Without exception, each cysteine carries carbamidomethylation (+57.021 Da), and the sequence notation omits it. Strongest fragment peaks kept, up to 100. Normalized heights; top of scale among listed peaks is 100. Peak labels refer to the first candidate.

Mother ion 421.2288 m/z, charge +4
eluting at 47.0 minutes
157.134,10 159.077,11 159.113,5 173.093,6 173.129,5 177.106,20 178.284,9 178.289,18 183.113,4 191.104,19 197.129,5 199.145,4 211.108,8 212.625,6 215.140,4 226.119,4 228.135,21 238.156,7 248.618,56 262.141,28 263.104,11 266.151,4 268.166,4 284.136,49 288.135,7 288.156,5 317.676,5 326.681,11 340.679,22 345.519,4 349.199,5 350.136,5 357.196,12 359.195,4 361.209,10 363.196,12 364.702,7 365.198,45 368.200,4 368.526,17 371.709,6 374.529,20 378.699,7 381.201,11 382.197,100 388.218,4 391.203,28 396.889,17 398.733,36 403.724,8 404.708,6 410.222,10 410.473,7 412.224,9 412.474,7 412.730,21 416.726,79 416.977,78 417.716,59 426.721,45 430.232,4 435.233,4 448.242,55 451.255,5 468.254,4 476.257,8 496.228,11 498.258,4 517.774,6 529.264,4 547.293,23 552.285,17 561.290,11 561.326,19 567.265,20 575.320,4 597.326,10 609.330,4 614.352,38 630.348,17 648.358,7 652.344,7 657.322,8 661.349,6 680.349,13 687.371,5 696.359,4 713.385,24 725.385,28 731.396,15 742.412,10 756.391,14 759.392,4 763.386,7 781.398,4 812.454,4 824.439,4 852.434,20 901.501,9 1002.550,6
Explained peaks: 173.093 (internal TA); 183.113 (internal VT[-18.0106]); 191.104 (b3^2); 197.129 (internal LT-H2O); 215.140 (internal LT); 248.618 (b4^2); 262.141 (y2); 284.136 (b5^2); 288.156 (internal SLS); 340.679 (b6^2); 345.519 (b10^3); 357.196 (y7-H2O^2); 361.209 (y3); 374.529 (b11^3); 381.201 (b3); 382.197 (b7-H2O^2); 391.203 (b7^2); 412.224 (b12^3); 416.726 (precursor-H2O^4); 416.977 (precursor-H2O^4 M+1); 417.716 (b8-H2O^2); 426.721 (b8^2); 430.232 (y4-H2O); 448.242 (y4); 451.255 (y9^2); 476.257 (b9^2); 496.228 (b4); 517.774 (b10^2); 552.285 (b11-H2O^2); 561.290 (b11^2); 561.326 (y5); 567.265 (b5); 630.348 (y6-H2O); 648.358 (y6); 652.344 (b13-H2O^2); 661.349 (b13^2); 680.349 (b6); 713.385 (y7-H2O); 731.396 (y7); 759.392 (b15-H2O^2); 781.398 (b7); 812.454 (y8-H2O); 824.439 (a8); 852.434 (b8); 901.501 (y9); 1002.550 (y10)
Peptide candidates: {"RSHDALTAVT[-18.0106]SLSVDK": "fairly confident"}
PTMs: dehydration on T10; Calculated mass: 1680.8795 Da; Precursor error: +3.9 ppm; Matched intensity: 62%; Taxon: Escherichia coli; Precursor neutral mass: 1680.886 Da; Order taken from the database: R1-H3, D15-K16

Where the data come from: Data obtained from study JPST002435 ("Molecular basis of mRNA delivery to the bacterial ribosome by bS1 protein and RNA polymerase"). Source species: Escherichia coli. The sample: fraction: peptide SEC fraction 10. Protease used: trypsin. The fragmentation method was HCD, and the measurements were made on Orbitrap Fusion Lumos.